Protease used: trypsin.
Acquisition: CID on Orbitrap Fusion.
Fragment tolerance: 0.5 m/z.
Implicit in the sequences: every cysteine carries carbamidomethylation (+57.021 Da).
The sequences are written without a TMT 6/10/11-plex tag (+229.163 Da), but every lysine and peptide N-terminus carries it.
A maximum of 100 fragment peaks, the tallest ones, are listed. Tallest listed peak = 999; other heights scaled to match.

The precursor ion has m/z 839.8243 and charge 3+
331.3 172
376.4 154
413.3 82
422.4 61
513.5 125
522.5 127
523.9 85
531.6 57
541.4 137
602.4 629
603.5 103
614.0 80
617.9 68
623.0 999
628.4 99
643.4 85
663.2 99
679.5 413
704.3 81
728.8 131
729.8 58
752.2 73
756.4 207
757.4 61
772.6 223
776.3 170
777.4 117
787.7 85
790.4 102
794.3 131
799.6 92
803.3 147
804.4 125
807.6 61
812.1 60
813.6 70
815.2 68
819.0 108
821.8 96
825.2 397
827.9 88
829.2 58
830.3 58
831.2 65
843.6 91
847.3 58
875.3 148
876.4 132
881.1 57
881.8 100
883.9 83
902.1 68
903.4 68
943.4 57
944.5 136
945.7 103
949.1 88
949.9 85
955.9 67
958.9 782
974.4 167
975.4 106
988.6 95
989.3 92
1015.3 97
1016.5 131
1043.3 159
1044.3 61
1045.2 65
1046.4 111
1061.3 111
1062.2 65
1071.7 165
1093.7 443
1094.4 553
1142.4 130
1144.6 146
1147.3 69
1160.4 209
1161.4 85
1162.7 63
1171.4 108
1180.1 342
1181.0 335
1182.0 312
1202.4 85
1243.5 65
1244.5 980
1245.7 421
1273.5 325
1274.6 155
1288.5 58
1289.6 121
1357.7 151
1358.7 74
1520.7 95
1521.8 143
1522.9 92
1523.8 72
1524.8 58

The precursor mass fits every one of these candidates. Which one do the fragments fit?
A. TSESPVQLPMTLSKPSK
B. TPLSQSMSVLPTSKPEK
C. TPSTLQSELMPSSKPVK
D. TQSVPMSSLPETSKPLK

Answer: B
Compare the matched b and y ions: 6 for A, 27 for B, 10 for C and 9 for D.

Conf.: high
Marked peaks: {"y7 2+": 623.0, "y7": 1244.5, "b14 2+": 958.9, "y3": 602.4, "y16 2+": 1094.4, "y7 13C": 1245.7, "y8 2+": 679.5, "b6-H2O": 825.2, "b10": 1273.5, "y10 2+": 772.6, "b9": 1160.4, "b5": 756.4, "b7": 974.4, "b16 2+": 1071.7, "b10 13C": 1274.6, "y1": 376.4, "y8": 1357.7, "b3": 541.4, "y9 2+": 728.8, "y5": 1046.4, "b8": 1061.3, "b7 13C": 975.4, "y3 13C": 603.5, "y12 2+": 881.8, "b4 or b10-H2O 2+": 628.4, "y14 2+": 989.3, "b9 13C": 1161.4, "y5 2+": 523.9, "y8 13C": 1358.7, "b8 13C": 1062.2, "b5 13C": 757.4}